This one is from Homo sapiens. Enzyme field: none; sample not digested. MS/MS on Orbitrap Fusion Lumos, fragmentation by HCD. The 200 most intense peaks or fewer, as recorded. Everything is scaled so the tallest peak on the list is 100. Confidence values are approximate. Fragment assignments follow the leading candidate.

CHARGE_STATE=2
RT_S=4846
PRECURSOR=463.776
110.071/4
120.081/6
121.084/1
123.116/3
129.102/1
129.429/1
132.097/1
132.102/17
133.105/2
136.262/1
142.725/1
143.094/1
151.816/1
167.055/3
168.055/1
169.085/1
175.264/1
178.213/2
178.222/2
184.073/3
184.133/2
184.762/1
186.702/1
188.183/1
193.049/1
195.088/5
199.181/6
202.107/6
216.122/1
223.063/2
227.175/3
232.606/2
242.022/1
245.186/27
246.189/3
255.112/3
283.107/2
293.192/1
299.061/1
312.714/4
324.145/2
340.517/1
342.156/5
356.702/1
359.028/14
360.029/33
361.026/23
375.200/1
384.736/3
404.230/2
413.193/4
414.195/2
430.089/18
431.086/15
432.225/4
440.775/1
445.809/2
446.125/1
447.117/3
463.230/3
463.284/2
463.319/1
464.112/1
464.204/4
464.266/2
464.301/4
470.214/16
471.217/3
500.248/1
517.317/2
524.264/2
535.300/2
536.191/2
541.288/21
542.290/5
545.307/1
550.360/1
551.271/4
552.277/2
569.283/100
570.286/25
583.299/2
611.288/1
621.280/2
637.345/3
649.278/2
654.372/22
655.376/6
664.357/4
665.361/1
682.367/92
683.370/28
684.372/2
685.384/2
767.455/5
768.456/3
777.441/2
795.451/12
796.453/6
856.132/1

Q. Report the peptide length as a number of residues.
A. The peptide has 9 residues.

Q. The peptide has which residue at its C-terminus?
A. The residue is leucine or isoleucine (L/I).

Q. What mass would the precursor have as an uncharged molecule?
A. The neutral mass is 925.537 Da, from (m/z − 1.00728) × 2.

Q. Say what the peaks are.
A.
132.102  y1
245.186  y2
195.088  b2
342.156  b3
413.193  b4
470.214  b5
569.283  b6
682.367  b7
795.451  b8
227.175  y2-H2O
324.145  b3-H2O
551.271  b6-H2O
664.357  b7-H2O
777.441  b8-H2O
541.288  a6
654.372  a7
767.455  a8
375.200  int. FAGV
110.071  immonium H
120.081  immonium F
121.084  immonium F isotope
133.105  y1 isotope
246.189  y2 isotope
414.195  b4 isotope
471.217  b5 isotope
542.290  a6 isotope
552.277  b6-H2O isotope
570.286  b6 isotope
655.376  a7 isotope
665.361  b7-H2O isotope
683.370  b7 isotope
684.372  b7 2nd isotope
768.456  a8 isotope
796.453  b8 isotope

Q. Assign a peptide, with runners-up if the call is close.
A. HGFAGVILI - 99%

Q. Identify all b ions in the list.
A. b2, b3, b4, b5, b6, b7 and b8.

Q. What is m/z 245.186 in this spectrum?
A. At m/z 245.186: y2, corresponding to the last 2 residues (LI), charge 1+.

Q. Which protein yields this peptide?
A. F-actin-capping protein subunit beta (CAPZB, P47756), residues 126 to 134.

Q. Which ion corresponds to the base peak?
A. m/z 569.283 is identified as b6, representing the first 6 residues (HGFAGV), charge 1+.